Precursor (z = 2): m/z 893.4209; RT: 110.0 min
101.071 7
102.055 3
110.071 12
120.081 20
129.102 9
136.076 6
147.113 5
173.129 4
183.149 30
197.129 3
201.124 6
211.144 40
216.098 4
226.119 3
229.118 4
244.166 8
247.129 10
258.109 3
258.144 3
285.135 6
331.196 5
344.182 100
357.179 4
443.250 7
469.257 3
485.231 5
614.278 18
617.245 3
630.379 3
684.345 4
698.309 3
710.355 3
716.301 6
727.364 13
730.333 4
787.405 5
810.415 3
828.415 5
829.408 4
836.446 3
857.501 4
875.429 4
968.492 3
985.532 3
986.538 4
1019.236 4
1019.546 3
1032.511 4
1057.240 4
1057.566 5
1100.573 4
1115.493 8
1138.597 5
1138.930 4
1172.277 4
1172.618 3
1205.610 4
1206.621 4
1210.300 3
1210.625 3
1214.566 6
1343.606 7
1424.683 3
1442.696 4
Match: DLQQEITDGDVEVPLD, probability 99%
PTMs: none; Backbone bonds with an ion: 11 of 15; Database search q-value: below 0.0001; Neutral mass: 1784.827 Da; Order not shown by the fragments: D1-L2, D8-D10, L15-D16
Peak assignments: [(344.182, "y_3"), (211.144, "int PL"), (183.149, "int PL-CO"), (614.278, "b_5"), (727.364, "b_6"), (247.129, "y_2"), (1115.493, "b_10"), (443.250, "y_4"), (101.071, "imm(Q)"), (1343.606, "b_12"), (201.124, "a_2"), (1214.566, "b_11"), (485.231, "b_4"), (828.415, "b_7"), (357.179, "b_3"), (229.118, "b_2"), (197.129, "int VP"), (102.055, "imm(E)"), (810.415, "b_7-H2O"), (258.109, "int QE")]

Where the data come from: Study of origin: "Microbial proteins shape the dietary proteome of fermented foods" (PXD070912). Sample conditions: material: tempeh; extract: SDS lysate, S-Trap tryptic peptides. Digestion protease: trypsin. Fragmentation by HCD; spectra measured on Orbitrap Exploris 480.